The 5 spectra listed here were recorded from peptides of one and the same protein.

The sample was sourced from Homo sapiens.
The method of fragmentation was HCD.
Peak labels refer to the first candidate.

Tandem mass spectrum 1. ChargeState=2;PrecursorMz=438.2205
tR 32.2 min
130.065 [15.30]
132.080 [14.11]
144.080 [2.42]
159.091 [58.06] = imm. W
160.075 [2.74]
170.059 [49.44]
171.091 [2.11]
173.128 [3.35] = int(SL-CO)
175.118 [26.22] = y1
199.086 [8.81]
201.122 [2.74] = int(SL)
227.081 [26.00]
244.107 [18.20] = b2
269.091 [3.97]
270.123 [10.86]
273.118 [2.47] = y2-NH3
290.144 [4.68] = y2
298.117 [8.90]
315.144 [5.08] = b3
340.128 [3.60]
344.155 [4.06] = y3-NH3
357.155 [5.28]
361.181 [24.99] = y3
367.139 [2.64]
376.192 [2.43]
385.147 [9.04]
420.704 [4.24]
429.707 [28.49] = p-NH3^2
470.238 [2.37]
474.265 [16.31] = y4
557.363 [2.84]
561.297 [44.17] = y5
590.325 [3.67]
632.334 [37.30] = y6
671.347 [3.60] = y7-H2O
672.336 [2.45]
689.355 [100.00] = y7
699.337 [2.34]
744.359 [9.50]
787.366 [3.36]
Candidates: {"WGASLADR": 0.99}

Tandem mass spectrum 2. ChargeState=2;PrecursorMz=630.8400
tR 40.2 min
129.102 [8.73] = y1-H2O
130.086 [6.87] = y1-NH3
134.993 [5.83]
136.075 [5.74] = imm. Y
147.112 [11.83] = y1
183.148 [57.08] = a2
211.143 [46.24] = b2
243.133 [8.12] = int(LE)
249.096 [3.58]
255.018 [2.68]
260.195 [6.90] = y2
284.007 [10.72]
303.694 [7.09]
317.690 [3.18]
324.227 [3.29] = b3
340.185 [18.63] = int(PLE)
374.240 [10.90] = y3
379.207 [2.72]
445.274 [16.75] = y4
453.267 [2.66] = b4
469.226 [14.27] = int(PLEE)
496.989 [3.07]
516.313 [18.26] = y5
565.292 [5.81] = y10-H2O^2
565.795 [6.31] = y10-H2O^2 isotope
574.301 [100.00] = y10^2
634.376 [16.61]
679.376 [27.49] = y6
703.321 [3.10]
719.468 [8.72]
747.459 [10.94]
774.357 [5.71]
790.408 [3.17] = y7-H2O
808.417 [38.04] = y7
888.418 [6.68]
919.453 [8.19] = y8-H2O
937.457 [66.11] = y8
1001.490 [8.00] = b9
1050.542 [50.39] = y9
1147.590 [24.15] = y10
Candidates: {"IPLEEYAANLK": 0.90}

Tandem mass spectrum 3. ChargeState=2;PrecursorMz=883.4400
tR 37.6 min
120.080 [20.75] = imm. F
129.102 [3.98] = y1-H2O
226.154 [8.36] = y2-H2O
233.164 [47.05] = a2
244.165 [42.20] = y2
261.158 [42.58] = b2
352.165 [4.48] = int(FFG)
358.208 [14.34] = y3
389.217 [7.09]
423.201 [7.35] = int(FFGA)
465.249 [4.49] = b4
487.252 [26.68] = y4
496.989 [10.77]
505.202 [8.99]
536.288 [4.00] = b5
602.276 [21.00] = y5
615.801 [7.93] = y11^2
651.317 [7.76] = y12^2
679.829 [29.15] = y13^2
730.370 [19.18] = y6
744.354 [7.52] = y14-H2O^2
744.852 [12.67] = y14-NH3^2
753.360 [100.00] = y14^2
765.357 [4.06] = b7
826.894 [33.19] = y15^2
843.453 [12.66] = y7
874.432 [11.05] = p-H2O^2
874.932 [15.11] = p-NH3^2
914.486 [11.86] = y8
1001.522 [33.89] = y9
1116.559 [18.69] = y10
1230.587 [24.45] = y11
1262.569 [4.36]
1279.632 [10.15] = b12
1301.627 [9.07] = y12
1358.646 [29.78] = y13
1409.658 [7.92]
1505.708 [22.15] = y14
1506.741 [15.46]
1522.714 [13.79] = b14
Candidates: {"IFFGANDSALKDENPK": 0.99}

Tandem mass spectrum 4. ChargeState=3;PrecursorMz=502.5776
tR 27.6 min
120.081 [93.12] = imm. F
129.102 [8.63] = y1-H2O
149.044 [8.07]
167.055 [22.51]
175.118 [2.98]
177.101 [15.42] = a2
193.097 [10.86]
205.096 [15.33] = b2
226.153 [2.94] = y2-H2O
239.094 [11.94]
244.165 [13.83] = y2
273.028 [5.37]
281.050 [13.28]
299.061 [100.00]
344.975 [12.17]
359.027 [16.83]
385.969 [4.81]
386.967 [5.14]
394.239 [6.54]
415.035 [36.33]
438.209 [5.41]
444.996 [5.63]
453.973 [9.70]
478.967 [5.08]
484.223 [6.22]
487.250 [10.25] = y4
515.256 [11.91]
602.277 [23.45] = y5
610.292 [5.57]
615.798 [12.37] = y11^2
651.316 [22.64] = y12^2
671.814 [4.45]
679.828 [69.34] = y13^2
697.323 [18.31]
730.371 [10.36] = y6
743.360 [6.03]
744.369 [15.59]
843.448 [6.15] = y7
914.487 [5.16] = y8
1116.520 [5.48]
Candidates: {"FGANDSALKDENPK": 0.99}

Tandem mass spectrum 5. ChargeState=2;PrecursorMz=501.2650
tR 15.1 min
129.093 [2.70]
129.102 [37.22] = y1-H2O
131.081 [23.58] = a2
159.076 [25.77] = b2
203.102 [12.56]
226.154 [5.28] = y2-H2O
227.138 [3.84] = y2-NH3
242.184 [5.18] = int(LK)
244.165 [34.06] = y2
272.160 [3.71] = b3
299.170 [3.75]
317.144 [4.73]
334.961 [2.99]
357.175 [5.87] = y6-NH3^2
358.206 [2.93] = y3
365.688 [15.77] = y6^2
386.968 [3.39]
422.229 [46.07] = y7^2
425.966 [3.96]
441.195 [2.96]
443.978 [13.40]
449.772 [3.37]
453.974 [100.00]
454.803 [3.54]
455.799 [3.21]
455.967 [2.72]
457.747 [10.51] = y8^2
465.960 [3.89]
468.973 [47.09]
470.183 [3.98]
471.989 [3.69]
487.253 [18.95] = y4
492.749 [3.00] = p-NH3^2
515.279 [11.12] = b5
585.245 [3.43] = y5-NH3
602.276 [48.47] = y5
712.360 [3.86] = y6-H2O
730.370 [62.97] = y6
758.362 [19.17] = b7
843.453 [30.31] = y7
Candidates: {"SALKDENPK": 0.99}

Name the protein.
Isoamyl acetate-hydrolyzing esterase 1 homolog (IAH1, Q2TAA2).

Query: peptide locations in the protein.
WGASLADR (35-42), IFFGANDSALKDENPK (84-99), FGANDSALKDENPK (86-99), SALKDENPK (91-99), IPLEEYAANLK (102-112).

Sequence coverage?
35 of 248 amino acid residues (14%).